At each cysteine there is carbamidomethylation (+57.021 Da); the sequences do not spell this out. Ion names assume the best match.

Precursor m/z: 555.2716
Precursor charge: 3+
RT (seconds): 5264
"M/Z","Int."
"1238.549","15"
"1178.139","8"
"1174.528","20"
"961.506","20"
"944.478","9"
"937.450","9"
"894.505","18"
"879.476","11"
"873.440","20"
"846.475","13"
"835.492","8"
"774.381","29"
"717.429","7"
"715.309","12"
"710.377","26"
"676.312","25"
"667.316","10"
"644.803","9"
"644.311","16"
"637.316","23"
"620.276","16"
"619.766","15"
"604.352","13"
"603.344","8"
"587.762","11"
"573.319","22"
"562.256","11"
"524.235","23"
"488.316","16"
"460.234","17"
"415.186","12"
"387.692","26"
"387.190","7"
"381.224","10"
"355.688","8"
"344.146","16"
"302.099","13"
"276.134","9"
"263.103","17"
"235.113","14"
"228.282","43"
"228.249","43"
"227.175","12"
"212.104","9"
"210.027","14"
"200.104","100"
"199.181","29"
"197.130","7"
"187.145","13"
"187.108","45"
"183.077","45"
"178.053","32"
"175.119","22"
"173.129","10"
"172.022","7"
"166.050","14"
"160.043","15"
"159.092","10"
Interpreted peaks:
175.119 y1
183.077 b2-17
200.104 b2
302.099 internal-DDA
344.146 internal-IDD
387.692 y6(2+)
415.186 internal-IDDA
460.234 y4-64
524.235 y4
562.256 y9(2+)
573.319 y5-64
619.766 y10(2+)
637.316 y5
644.311 b11(2+)
667.316 y11-18(2+)
676.312 y11(2+)
710.377 y6-64
774.381 y6
873.440 y7-64
937.450 y7
944.478 y8-64
1174.528 y10-64
1238.549 y10
Best hit: AQIIDDAYHLM(ox)MAR (favoured); AQIIDDAYHLMM(ox)AR (outside chance)
The doubt is over which residue is modified.
Source protein: Aminopeptidase N (DBV15_03903, A0A4S2KPJ3)
Measured neutral mass: 1662.793 Da

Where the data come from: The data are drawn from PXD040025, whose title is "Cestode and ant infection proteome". Sample species: Temnothorax nylanderi. The study asks how the cestode Anomotaenia brevis changes its ant intermediate host Temnothorax nylanderi, which lives longer and changes behaviour and colour when infected. Haemolymph proteomes of infected ants and uninfected ants were compared to find parasite-secreted proteins and shifts in host proteins. The proteins were cleaved with trypsin. Acquired on Q Exactive HF with HCD.